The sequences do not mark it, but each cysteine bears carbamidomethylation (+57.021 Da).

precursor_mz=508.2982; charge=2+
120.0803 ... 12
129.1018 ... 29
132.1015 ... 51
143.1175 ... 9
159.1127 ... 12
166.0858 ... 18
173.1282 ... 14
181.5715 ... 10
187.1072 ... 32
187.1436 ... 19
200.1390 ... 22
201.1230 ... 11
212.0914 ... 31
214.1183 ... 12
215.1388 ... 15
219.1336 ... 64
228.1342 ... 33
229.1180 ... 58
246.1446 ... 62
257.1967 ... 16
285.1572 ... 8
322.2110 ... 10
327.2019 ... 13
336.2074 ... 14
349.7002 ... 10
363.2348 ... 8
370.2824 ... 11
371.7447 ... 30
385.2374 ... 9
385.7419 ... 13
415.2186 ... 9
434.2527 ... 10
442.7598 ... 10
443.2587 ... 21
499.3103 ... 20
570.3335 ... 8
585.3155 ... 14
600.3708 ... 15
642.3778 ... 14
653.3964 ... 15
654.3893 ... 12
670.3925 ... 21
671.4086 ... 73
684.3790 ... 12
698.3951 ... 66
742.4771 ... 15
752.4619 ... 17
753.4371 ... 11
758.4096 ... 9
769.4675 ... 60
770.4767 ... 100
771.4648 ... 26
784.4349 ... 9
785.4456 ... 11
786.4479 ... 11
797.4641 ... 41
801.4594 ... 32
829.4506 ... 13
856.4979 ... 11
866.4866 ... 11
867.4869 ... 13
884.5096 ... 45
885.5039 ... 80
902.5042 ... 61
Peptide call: ITQRAQVSL
Confidence: 0.99
Other candidates: none
Modifications: none
Cleavages seen: 6 of 8
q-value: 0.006
Source protein: Prohibitin-2 (PHB2, Q99623)
Taxon: Homo sapiens
Order taken from the database: Q3-A5
Fragment ions: 132.1015 [y1 +L]; 219.1336 [y2 +S]; 801.4594 [y7]; 902.5042 [y8 +T]; 215.1388 [b2 +IT]; 570.3335 [b5 +QRA]; 698.3951 [b6 +Q]; 349.7002 [b6^2+]; 797.4641 [b7 +V]; 201.1230 [y2-H2O]; 784.4349 [y7-NH3]; 866.4866 [b8-H2O]; 187.1436 [a2]; 769.4675 [a7]

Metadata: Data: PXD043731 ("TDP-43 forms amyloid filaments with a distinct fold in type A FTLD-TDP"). The sample originates from Homo sapiens. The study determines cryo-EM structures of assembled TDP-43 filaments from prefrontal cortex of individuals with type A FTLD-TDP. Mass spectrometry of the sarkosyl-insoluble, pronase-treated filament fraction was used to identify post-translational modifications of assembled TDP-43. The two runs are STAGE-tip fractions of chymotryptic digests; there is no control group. Digested with chymotrypsin. The mass spectrometer used was Orbitrap Eclipse, with HCD as the fragmentation method.